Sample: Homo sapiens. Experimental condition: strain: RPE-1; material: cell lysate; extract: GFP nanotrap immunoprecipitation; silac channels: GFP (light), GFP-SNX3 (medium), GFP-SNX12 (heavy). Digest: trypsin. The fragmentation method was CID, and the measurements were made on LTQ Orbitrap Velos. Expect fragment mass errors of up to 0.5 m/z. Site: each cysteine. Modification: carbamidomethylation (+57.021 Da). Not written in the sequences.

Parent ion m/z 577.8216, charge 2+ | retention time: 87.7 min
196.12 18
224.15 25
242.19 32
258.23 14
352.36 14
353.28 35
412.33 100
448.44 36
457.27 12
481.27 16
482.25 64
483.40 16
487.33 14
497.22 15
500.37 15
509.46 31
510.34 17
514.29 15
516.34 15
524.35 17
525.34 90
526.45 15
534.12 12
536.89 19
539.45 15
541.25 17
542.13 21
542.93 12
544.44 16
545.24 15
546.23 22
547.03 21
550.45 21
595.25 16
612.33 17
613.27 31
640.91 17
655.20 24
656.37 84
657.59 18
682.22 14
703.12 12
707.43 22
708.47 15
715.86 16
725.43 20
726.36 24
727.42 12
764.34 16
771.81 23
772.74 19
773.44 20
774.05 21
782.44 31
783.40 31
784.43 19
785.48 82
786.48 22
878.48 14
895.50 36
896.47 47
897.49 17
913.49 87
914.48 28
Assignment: QLQEMLGLSK(+8) 0.99
PTMs: a heavy SILAC label on K10
Molecular formula: C43[13C]6H87N11[15N]2O16S
Calculated mass: 1153.6256 Da
Precursor mass error: +2.6 ppm
Intensity explained: 55%
Bond coverage: 5 of 9
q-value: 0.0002
Protein's organism: Homo sapiens
Fragment ions:
412.33 → y4+
525.34 → y5+
656.37 → y6+
785.48 → y7+
913.49 → y8+
457.27 → y8++
353.28 → b3-NH3+
481.27 → b4-H2O+
482.25 → b4-NH3+
612.33 → b5-H2O+
613.27 → b5-NH3+
725.43 → b6-H2O+
726.36 → b6-NH3+
782.44 → b7-H2O+
895.50 → b8-H2O+
224.15 → b2-H2O+ or y2-H2O+
242.19 → y2+ or b2+
896.47 → b8-NH3+ or y8-NH3+
483.40 → b4-NH3+ iso1
526.45 → y5+ iso1
727.42 → b6-NH3+ iso1
786.48 → y7+ iso1
914.48 → y8+ iso1